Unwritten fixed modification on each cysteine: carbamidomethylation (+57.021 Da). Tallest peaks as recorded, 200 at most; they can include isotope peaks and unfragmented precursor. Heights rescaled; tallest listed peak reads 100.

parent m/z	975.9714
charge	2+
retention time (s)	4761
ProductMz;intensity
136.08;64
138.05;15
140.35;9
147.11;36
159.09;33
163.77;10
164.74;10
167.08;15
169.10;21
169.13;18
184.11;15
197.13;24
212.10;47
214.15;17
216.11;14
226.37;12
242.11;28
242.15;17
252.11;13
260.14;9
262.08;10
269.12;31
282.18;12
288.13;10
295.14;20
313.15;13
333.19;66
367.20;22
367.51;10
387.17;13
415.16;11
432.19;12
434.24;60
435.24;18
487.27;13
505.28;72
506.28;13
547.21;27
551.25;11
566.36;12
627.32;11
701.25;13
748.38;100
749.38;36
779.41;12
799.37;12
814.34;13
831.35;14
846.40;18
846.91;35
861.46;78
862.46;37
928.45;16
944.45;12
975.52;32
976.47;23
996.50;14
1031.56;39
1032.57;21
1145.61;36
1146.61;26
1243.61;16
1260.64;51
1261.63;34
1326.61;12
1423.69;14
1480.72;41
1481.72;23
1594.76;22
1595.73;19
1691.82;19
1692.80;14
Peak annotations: -
Likeliest peptide: unknown
Precursor neutral mass: 1949.928 Da

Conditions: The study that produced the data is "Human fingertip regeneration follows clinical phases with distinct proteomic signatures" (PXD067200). Species of origin: Homo sapiens. Conditions of this sample: material: wound fluid; clinical group: fingertip amputation wound; treatment: silicone finger cap. The proteins underwent trypsin digestion. Instrument of acquisition: Q Exactive HF.